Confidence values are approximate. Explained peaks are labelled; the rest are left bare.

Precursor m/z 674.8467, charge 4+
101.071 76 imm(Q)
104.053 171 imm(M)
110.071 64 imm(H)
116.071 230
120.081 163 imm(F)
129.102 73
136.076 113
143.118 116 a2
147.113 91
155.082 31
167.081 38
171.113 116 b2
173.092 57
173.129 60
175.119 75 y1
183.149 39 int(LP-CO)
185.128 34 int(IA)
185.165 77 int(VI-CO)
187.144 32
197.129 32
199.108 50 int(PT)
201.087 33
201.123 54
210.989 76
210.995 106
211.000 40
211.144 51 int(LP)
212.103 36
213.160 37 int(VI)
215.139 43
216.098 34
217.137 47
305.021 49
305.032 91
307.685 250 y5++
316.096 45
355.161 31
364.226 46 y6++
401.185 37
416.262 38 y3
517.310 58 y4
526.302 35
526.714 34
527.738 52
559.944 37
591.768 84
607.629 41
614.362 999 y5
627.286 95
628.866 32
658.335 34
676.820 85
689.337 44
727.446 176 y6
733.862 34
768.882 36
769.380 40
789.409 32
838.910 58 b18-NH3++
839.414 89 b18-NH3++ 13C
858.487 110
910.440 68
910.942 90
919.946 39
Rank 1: GIAHAGFNGNNQAVIAASEM[Oxidation]LPTQLR, tentative, 55%; or GIAH[Oxidation]AGFNGNNQAVIAASEMLPTQLR, doubtful, 5%
The site of the modification is ambiguous.
Observed mass: 2695.358 Da

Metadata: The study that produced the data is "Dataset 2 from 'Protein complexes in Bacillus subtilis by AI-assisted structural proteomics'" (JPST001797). The sample originates from Bacillus subtilis subsp. subtilis str. 168. The digest was prepared with trypsin. The peptides were measured on Q Exactive HF.